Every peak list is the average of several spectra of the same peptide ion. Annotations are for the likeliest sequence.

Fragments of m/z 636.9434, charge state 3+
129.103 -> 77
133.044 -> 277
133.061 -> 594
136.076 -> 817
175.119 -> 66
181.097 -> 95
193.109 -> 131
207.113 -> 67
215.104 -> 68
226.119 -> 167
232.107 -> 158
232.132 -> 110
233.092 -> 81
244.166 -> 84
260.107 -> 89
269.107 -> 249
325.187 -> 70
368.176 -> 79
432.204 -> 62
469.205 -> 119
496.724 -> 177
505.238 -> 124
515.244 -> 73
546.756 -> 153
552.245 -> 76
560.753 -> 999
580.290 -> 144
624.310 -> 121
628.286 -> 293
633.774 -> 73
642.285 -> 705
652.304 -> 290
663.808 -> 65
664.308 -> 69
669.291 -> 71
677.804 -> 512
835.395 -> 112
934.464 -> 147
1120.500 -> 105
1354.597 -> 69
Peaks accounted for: {"133.06": "y1 +N", "232.13": "y2 +V", "269.11": "b2 +HM", "368.18": "b3 +V", "515.24": "b4 +F", "652.30": "b5 +H", "432.20": "b7^2 +PN", "496.72": "b8^2 +E", "1120.50": "b9 +Q", "560.75": "b9^2", "642.29": "b10^2 +Y", "1354.60": "b11 +A", "677.80": "b11^2", "215.10": "y2-NH3", "552.25": "b9-NH3^2", "633.77": "b10-NH3^2", "669.29": "b11-NH3^2", "624.31": "a5", "232.11": "internal-C(+57.02)V-CO", "260.11": "internal-C(+57.02)V", "469.21": "internal-PNEQ", "133.04": "imm C(cam)", "136.08": "imm Y"}
Proposed peptide: HMVFHPNEQYAYC(+57.02)VN
Posterior probability: 99%
Modified residues: carbamidomethylation on C13 | Calculated monoisotopic mass: 1907.8083 Da | Protein match: 6-phosphogluconolactonase (pgl, P52697) | Location: 180-194 | Order not fixed by the main ion series: H1-M2, P6-N7, Y12-C13

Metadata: Organism of origin: Escherichia coli. Which fragmentation method? HCD.